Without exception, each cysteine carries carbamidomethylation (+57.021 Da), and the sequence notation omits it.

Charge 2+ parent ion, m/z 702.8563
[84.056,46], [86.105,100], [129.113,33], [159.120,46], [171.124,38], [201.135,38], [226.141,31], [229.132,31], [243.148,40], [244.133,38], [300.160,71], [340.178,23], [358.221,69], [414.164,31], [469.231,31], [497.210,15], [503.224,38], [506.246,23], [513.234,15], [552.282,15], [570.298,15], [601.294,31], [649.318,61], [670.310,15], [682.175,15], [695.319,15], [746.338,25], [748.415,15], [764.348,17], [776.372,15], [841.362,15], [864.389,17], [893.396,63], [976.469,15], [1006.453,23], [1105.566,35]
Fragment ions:
243.148 y2-H2O
244.133 y2-NH3
300.160 b3
601.294 y5
746.338 y6-H2O
764.348 y6
893.396 y7
1105.566 y9
Proposed peptide: LGEVLEYDQPNK
Match confidence: good
Matched intensity: 27% | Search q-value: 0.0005 | Measured neutral mass: 1403.698 Da

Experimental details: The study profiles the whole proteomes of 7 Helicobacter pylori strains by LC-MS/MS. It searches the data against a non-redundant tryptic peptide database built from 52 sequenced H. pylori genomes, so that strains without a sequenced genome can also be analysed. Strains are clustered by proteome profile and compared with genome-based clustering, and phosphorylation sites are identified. The sample: organism: Helicobacter pylori. Protein cleavage by trypsin.